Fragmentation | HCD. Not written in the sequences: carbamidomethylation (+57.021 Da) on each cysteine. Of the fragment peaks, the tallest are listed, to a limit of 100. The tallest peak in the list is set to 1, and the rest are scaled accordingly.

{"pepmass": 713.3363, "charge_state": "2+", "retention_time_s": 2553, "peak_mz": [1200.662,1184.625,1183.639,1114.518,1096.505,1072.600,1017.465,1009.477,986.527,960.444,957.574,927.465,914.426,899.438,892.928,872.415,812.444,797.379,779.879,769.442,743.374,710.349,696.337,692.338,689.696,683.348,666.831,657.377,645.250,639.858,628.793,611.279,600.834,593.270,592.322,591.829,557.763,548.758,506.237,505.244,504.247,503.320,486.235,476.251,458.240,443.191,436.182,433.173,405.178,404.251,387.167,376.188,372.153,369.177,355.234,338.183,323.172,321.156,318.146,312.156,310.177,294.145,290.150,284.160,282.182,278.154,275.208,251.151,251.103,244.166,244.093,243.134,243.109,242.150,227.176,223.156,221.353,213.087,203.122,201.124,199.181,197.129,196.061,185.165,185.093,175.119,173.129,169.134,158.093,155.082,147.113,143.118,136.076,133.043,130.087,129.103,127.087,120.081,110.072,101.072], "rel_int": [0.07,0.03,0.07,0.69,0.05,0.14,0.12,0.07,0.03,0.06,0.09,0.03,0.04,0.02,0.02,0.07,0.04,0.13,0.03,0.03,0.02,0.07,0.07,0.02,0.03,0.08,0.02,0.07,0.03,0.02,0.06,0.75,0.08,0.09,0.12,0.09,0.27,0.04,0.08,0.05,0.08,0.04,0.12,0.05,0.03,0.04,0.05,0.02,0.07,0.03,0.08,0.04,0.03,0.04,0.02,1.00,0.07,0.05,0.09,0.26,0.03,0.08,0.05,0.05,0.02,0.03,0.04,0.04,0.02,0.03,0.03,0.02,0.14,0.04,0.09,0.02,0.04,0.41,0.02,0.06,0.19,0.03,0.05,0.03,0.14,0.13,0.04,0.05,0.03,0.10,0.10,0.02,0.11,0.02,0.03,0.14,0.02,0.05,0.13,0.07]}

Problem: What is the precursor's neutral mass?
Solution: Take the m/z, subtract 1.00728, multiply what remains by 2, and you get 1424.658 Da.

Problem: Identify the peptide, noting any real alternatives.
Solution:
- DPVPGYSVPAAEHS (0.99)

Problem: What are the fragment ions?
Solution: 243.109 = y2, 372.153 = y3, 443.191 = y4, 611.279 = y6, 710.349 = y7, 797.379 = y8, 960.444 = y9, 1017.465 = y10, 1114.518 = y11, 557.763 = y11²⁺, 213.087 = b2, 312.156 = b3, 593.270 = y6-H2O, 692.338 = y7-H2O, 1096.505 = y11-H2O, 548.758 = y11-H2O²⁺, 294.145 = b3-H2O, 185.093 = a2, 284.160 = a3, 127.087 = int PG-CO, 155.082 = int PG, 169.134 = int PV-CO, 197.129 = int PV, 251.103 = int YS, 318.146 = int PGY, 369.177 = int PAAE, 405.178 = int PGYS, 504.247 = int PGYSV, 506.237 = int PAAEH, 110.072 = imm. H, 136.076 = imm. Y

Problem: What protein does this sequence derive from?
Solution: Nicotinamide phosphoribosyltransferase (NAMPT, P43490), residues 235 to 248.

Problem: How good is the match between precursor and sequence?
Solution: Against the calculated m/z of 713.3359, the error is +0.6 ppm.

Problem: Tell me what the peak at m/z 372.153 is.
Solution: The ion y3 gives the peak at m/z 372.153; it corresponds to the last 3 residues (EHS), charge 1+.

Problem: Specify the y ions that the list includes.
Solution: y2, y3, y4, y6, y7, y8, y9, y10 and y11.